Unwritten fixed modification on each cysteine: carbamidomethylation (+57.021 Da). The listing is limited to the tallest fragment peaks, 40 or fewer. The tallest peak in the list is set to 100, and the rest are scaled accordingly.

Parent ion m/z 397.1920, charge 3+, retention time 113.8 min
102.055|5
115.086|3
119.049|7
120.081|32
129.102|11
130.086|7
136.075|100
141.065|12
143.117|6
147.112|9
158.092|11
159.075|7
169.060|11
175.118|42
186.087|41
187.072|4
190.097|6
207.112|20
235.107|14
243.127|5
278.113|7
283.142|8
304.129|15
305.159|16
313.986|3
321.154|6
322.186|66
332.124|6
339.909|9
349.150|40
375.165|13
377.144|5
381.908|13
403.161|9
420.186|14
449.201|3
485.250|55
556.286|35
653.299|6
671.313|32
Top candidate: ANYAVDAYFR (0.99)
Molecular formula: C55H76N14O16 | Monoisotopic mass: 1188.5564 Da | Precursor error: -1.8 ppm | Bonds covered: 8 of 9 | Neutral mass: 1188.554 Da | Order taken from the database: A1-N2
Ion assignments: y1 +R 175.118 | y2 +F 322.186 | y3 +Y 485.250 | y3^2 243.127 | y4 +A 556.286 | y5 +D 671.313 | b2 +AN 186.087 | b3 +Y 349.150 | b4 +A 420.186 | y2-NH3 305.159 | y5-H2O 653.299 | b2-NH3 169.060 | b3-NH3 332.124 | b4-NH3 403.161 | a2 158.092 | a3 321.154 | int DA-CO 159.075 | int DA 187.072 | int YA-CO 207.112 | int YA 235.107 | int NY 278.113 | int YAVD 449.201 | Imm-F 120.081 | Imm-Y 136.075

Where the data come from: Organism of origin: Homo sapiens. Sample details: material: colorectal tissue, microdissected cells (FFPE); clinical group: cancer. Enzymatic digestion was performed using trypsin. Fragmentation used: HCD.